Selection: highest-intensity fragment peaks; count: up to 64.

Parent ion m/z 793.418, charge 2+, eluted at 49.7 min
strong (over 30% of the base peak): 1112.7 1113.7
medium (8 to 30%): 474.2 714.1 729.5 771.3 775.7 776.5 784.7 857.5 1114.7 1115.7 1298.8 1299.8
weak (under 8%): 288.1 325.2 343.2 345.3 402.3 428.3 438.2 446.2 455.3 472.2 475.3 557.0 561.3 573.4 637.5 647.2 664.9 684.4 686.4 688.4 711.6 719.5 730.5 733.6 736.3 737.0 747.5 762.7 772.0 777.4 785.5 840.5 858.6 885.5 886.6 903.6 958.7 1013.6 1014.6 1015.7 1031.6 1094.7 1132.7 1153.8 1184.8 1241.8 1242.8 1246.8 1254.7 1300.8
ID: TK[Carboxymethyl]GEPGTGNIVEAVR
Chance of being right: 0.35
Runners-up: nothing close
Neutral mass: 1584.821 Da
Ions assigned: {"573.4": "y5", "686.4": "y6", "857.5": "y8", "958.7": "y9", "1112.7": "y11", "1298.8": "y13", "729.5": "b7", "1013.6": "b10", "840.5": "y8-NH3", "474.2": "b4 or y4", "784.7": "parent-H2O++", "730.5": "b7 isotope", "858.6": "y8 isotope", "1014.6": "b10 isotope", "1113.7": "y11 isotope", "1299.8": "y13 isotope"}

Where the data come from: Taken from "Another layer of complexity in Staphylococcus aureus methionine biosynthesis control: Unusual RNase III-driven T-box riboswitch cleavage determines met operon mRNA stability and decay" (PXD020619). In terms of species, the sample is from Staphylococcus aureus subsp. aureus str. Newman. Experimental condition: strain: Newman; material: cells; medium: chemically defined medium without methionine; treatment: methionine addition after methionine deprivation; dose: 10 mM methionine; time: 240 min after methionine addition; method: Orbitrap Elite, label-free. Cleavage enzyme: trypsin. How were the ions fragmented? By CID. Fragment masses are of low resolution, good to about 0.5 m/z.